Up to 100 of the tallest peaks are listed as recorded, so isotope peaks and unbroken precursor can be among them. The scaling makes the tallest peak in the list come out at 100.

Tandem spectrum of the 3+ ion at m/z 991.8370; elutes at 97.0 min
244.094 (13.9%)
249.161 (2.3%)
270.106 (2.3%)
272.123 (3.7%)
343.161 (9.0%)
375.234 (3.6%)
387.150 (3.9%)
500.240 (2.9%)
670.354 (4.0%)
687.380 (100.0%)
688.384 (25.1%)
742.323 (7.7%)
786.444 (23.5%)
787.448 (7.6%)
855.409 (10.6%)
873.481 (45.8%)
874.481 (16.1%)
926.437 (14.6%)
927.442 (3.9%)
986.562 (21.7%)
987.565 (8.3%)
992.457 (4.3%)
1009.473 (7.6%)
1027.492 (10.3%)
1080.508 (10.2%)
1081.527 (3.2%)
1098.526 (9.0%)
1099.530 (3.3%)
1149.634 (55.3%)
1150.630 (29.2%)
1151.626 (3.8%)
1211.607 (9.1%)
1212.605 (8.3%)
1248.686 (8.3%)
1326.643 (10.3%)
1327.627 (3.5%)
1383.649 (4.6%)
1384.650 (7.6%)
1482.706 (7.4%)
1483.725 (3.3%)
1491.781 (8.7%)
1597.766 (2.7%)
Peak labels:
687.380: y6
1149.634: y10
873.481: y8
1150.630: y10 isotope
688.384: y6 isotope
786.444: y7
986.562: y9
874.481: y8 isotope
926.437: b9
244.094: internal DQ
855.409: b8
1027.492: b10
1326.643: b13
1080.508: b11-H2O
1211.607: b12
343.161: internal VDQ
1098.526: b11
1491.781: y13
987.565: y9 isotope
1248.686: y11
1212.605: b12 isotope
742.323: b7
787.448: y7 isotope
1009.473: b10-H2O
1384.650: b14 isotope
1482.706: b15
1383.649: b14
670.354: y6-NH3
387.150: internal DGVD
927.442: b9 isotope
1151.626: y10 2nd isotope
272.123: internal DGV
375.234: y3
1099.530: b11 isotope
1597.766: b16
First choice: TMAATHELATALDGVDQVYLSVPSQSLR
Estimated confidence: confident, 99%
Modifications: none
Formula: C128H209N35O44S
Error: -0.7 ppm
Explained intensity: 96%
Cleavages seen: 17 of 27
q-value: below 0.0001
Precursor neutral mass: 2972.489 Da
Order not shown by the fragments: T1-E7, P23-Q25, S26-R28

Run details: Origin (species): Microbacterium sp. Sample details: strain: HG3. The protease here was trypsin. Run on Q Exactive HF.